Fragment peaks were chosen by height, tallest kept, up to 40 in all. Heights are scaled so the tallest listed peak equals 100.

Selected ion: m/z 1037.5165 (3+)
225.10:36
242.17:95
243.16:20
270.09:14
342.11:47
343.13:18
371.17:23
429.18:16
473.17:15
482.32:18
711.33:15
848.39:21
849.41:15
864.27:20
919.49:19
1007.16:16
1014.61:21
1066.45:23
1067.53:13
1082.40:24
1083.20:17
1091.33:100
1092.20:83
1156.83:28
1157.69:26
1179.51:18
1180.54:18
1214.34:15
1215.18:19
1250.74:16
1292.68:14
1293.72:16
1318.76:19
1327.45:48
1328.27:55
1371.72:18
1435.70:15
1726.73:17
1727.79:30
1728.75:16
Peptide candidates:
1) LQESPEDMPAGQTPHTVILFAHNDLVDK[+8.0142] (near certain)
Mods: a heavy SILAC label on K28 | Chemical formula: C130[13C]6H212N34[15N]2O45S | Mass error: +0.2 ppm | Matched intensity: 53% | Bond coverage: 17 of 27 | Protein: DNA replication licensing factor MCM4 (MCM4, P33991) | Taxon: Homo sapiens
Matched peaks:
  225.10 b2-NH3
  242.17 b2
  270.09 y2
  371.17 b3
  482.32 y4
  711.33 y6
  848.39 y7
  849.41 y7 isotope
  864.27 y15++
  919.49 y8
  1007.16 y18++
  1066.45 y9
  1067.53 y9 isotope
  1091.33 y20++
  1156.83 y21++
  1179.51 y10
  1214.34 y22++
  1292.68 y11
  1327.45 y24++
  1371.72 b25++

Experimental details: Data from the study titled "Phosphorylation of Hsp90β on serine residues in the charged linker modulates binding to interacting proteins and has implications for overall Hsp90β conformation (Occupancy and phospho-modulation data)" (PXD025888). The biological source of the sample is Homo sapiens. Analysis was carried out on Orbitrap Fusion. The fragment scans are low resolution (about ±0.5 m/z).